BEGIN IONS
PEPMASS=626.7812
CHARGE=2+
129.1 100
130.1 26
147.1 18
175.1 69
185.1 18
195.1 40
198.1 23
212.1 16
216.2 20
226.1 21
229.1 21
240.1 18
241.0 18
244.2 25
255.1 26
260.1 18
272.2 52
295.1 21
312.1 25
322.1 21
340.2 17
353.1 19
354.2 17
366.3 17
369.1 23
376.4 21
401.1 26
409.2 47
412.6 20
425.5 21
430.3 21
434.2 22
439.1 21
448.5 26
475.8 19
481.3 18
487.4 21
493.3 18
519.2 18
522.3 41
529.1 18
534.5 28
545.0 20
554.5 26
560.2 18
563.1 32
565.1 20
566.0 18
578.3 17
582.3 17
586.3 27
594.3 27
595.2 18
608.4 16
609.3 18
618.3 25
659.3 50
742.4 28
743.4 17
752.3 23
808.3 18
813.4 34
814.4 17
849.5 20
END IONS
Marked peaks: [(175.1, "y_1 +R"), (322.1, "y_2 +F"), (409.2, "y_3 +S"), (522.3, "y_4 +L"), (659.3, "y_5 +H"), (229.1, "b_2 +NN"), (594.3, "b_5 +M(ox)AM(ox)"), (212.1, "b_2-NH3")]
Potential peptides: {"NNM(ox)AM(ox)HLSFR": "almost certain"}
Molecular formula: C51H81N17O16S2; Error: -0.8 ppm; Explained intensity: 18%; Bonds covered: 6 of 9; Organism: Mus musculus; Observed mass: 1251.548 Da; Order taken from the database: M3-M5

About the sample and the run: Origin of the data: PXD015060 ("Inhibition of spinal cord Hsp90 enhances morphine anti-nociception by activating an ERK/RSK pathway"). In terms of species, the sample is from Mus musculus. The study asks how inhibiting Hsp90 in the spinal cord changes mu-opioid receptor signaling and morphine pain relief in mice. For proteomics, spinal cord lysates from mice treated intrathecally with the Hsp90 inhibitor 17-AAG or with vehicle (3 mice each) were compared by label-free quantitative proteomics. Sample conditions: material: spinal cord lysate; extract: SDS-PAGE gel slice, in-gel trypsin digest. Source instrument: Orbitrap Fusion Lumos. Low-resolution MS/MS; allow 0.5 m/z on fragment masses.